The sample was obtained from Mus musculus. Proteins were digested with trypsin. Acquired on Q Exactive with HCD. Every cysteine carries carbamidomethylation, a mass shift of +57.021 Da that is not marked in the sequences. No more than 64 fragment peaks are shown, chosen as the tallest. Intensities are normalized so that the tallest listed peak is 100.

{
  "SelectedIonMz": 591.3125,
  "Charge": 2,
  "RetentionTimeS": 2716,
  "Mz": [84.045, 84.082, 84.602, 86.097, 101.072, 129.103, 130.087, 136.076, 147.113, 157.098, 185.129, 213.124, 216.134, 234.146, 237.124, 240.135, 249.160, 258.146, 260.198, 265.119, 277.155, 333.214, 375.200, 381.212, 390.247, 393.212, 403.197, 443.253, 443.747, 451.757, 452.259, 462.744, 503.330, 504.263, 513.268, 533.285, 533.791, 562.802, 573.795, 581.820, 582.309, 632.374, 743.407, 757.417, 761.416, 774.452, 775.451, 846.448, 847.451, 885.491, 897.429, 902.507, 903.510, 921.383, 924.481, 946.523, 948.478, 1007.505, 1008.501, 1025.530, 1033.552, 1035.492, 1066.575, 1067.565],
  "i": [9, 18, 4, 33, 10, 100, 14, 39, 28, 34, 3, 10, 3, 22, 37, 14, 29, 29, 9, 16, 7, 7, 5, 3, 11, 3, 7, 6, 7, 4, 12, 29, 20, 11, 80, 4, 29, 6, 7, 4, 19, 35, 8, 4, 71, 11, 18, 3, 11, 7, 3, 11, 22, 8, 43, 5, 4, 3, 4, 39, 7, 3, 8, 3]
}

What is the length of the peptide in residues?
10 amino acid residues.

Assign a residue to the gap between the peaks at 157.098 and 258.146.
The spacing of 101.048 matches threonine (T), whose residue mass is 101.048.

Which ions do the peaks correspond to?
129.103: a(2)
513.268: y(8)²⁺
761.416: y(6)
924.481: y(7)
1025.530: y(8)
136.076: Imm-Y
237.124: internal TY-CO
632.374: y(5)
157.098: b(2)
86.097: Imm-L/I
258.146: b(3)
462.744: y(7)²⁺
147.113: y(1)
234.146: y(2)
503.330: y(4)
582.309: p-H2O²⁺
84.082: Imm-K-NH3
265.119: internal TY
130.087: y(1)-NH3
240.135: b(3)-H2O
390.247: y(3)
504.263: y(8)-H2O²⁺
84.045: Imm-E-H2O
743.407: y(6)-H2O
403.197: b(4)-H2O
562.802: y(9)²⁺
948.478: b(8)
1008.501: y(8)-NH3
381.212: y(6)²⁺
216.134: y(2)-H2O

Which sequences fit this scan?
GVTYEELRSK (99%)
Probable co-eluting peptide: IYQGIRDVSK/2 at m/z 589.83, with b(2) 277.155, y(3) 333.214, y(7) 774.452, b(7) 846.448, y(8) 902.507